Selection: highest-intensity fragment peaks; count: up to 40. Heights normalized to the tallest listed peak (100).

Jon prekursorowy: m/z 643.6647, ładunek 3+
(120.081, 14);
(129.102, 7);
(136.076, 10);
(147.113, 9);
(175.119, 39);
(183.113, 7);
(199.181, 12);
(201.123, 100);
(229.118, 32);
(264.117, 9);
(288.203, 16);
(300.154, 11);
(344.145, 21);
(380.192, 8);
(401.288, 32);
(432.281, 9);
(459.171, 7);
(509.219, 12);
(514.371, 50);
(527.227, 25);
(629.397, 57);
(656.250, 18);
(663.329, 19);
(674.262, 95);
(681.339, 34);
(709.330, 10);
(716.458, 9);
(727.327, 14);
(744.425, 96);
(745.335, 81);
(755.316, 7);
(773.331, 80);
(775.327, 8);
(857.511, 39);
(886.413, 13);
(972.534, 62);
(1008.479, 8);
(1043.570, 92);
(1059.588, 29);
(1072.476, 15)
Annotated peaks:
y(1)	175.119
y(2)	288.203
y(3)	401.288
y(4)	514.371
y(5)	629.397
y(6)	744.425
y(7)	857.511
y(8)	972.534
y(9)	1043.570
b(3)	380.192
b(4)	527.227
b(4)²⁺	264.117
b(5)	674.262
b(6)	773.331
b(7)	886.413
b(9)	1072.476
b(4)-H2O	509.219
b(5)-H2O	656.250
b(6)-CH4SO	709.330
b(6)-H2O	755.316
b(9)-CH4SO	1008.479
a(6)	745.335
internal DL-CO	201.123
internal DL	229.118
internal LAD	300.154
internal DLD	344.145
internal DLDD	459.171
Matches:
  EHLM(ox)M(ox)VLADLDDILIR 0.99
Molecular formula: C83H141N21O27S2 | Calculated monoisotopic mass: 1927.9747 Da | Intensity explained: 85% | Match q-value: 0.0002 | Source protein: Basement membrane-specific heparan sulfate proteoglycan core protein isoform X1 (hspg2, A0A8M9PWV8) | Precursor neutral mass: 1927.972 Da | Stretches of unproven order: E1-L3

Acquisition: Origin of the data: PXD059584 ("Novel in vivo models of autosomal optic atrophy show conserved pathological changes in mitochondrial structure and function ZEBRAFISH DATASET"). Taxonomy: Danio rerio. The study tests how loss of Opa1, the gene behind autosomal optic atrophy, affects mitochondrial proteins in vivo, using zebrafish opa1 crispant larvae. Heads of opa1 crispant and buffer-injected control larvae at about 123 hours post fertilisation were compared by label-free proteomics. The sample: material: larval heads. Proteolytic enzyme: trypsin. Source instrument: Q Exactive. Where isotope peaks gave a fragment's charge, it was converted to its singly charged m/z.